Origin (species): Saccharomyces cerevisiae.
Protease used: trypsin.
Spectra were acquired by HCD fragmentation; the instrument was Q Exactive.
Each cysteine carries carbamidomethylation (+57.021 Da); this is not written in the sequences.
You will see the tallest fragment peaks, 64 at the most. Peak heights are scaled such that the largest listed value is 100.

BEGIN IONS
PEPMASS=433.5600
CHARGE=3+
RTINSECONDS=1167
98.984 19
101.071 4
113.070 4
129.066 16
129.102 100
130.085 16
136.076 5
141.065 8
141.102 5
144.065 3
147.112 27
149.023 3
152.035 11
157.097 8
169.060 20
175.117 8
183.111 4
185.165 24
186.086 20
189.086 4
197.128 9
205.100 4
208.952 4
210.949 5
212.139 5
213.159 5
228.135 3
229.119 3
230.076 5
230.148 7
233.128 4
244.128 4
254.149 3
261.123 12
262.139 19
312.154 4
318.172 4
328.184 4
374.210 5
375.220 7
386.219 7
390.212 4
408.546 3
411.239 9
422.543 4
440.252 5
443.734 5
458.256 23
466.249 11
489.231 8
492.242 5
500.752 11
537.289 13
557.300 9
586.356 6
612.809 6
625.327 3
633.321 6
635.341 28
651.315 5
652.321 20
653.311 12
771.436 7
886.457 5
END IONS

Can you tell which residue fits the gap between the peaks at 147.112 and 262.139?
The gap amounts to 115.027; the matching residue is aspartate (D) at residue mass 115.027.

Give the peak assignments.
- 101.071: imm Q
- 129.102: y1-H2O
- 130.085: y1-NH3
- 147.112: y1
- 169.060: b2-NH3
- 186.086: b2
- 244.128: y2-H2O
- 262.139: y2
- 312.154: internal PVD
- 386.219: y7(2+)
- 440.252: y4-H2O
- 443.734: y8(2+)
- 458.256: y4
- 492.242: y9-NH3(2+)
- 500.752: y9(2+)
- 557.300: y10(2+)
- 586.356: y5
- 612.809: y11-NH3(2+)
- 771.436: y7
- 886.457: y8

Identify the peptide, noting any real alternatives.
GQLNDGQKPVDK (high, 99%)